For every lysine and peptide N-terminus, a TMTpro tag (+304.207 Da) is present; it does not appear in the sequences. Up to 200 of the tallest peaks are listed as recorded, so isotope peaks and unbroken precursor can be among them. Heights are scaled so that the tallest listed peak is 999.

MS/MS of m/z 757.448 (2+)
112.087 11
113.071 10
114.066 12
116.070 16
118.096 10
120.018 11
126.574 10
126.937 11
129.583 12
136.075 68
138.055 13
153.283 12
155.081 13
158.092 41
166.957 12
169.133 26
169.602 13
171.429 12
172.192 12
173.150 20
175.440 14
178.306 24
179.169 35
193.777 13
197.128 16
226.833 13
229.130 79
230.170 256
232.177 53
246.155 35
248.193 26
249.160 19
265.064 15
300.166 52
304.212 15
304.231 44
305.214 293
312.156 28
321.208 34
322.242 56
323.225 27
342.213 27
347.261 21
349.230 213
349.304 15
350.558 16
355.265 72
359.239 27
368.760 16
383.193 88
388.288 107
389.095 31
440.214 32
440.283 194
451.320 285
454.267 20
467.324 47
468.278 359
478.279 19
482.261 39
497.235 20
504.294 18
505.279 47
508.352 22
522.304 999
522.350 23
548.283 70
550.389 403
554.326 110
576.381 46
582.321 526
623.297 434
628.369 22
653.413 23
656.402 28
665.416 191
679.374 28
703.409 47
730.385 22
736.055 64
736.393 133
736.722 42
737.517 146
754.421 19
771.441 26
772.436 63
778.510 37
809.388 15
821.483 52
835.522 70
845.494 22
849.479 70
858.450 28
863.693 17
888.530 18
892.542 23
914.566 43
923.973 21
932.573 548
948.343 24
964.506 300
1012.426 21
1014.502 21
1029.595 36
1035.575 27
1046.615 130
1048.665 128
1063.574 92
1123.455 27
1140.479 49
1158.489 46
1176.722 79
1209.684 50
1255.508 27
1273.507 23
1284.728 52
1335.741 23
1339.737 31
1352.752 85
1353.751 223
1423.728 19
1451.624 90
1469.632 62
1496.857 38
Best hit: YNPGLDVK, 0.99
PTMs: only the fixed ones
Calculated mass: 1512.8797 Da
Share of listed intensity explained: 44%
Bonds covered: 7 of 7
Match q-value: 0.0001
Taxon: Mus musculus
Neutral mass: 1512.881 Da
Order not shown by the fragments: none
Peak annotations: Y immonium 136.075, tag ion 305.214, int. PGLD 383.193, a1 440.283, y1 451.320, b1 468.278, int. PGLDV 482.261, y2 550.389, a2 554.326, b2 582.321, y3 665.416, b3 679.374, b4 736.393, a5 821.483, y5 835.522, b5 849.479, y6-H2O 914.566, y6 932.573, b6 964.506, y7-NH3 1029.595, a7 1035.575, y7 1046.615, b7 1063.574

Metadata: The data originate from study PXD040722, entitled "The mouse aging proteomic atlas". The sample is from Mus musculus. Recorded for this sample: strain: C57BL/6J; genotype: wild type; mixed in run: ages 6, 15, 24 and 30 months. Digest: trypsin. The mass spectrometer used for acquisition was Orbitrap Fusion Lumos.